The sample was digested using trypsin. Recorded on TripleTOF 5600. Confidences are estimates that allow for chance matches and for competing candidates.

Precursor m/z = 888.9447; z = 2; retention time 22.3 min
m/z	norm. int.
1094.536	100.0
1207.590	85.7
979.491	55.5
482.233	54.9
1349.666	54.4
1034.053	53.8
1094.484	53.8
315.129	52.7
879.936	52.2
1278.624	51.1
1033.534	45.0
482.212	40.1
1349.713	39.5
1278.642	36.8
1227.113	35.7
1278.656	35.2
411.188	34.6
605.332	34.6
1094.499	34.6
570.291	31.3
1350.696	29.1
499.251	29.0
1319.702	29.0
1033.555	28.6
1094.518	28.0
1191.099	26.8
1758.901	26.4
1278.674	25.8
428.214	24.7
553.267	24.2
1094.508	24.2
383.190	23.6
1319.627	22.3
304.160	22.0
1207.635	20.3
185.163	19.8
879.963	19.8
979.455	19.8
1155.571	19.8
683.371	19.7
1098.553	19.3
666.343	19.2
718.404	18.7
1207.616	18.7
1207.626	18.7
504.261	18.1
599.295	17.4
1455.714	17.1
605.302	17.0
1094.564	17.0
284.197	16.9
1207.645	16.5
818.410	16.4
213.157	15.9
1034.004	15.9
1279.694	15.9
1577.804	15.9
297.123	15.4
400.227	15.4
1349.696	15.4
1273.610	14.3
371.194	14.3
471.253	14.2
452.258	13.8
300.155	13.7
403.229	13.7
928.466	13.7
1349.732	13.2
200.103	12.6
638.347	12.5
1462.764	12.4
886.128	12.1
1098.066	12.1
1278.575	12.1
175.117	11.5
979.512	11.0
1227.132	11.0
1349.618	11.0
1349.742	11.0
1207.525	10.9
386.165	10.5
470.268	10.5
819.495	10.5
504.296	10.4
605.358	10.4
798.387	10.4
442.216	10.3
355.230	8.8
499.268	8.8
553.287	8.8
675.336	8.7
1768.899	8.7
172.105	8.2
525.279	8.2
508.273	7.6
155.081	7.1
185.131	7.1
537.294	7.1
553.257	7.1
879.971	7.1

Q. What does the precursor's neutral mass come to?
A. 1775.875 Da. Working: subtract the proton mass 1.00728 from the m/z, then multiply by 2.

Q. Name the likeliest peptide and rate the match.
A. {"QADIAALDC[Carbamidomethyl]TLTTVER": "99%"}

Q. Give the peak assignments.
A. 175.117 = y1, 200.103 = b2, 297.123 = b3-H2O, 300.155 = int ADI, 304.160 = y2, 315.129 = b3, 371.194 = int ADIA, 403.229 = y3, 411.188 = b4-NH3, 428.214 = b4, 471.253 = a5, 482.233 = b5-NH3, 499.251 = b5, 553.257 = b6-NH3, 570.291 = b6, 605.332 = y5, 666.343 = b7-NH3, 675.336 = y12²⁺, 683.371 = b7, 718.404 = y6, 798.387 = b8, 879.936 = p-H2O²⁺, 979.491 = y8, 1094.518 = y9, 1207.590 = y10, 1273.610 = b12, 1278.642 = y11, 1349.666 = y12, 1455.714 = b14-H2O, 1462.764 = y13, 1577.804 = y14

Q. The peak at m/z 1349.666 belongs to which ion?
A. For m/z 1349.666, the assignment is y12: the last 12 residues (AALDCTLTTVER), charge 1+.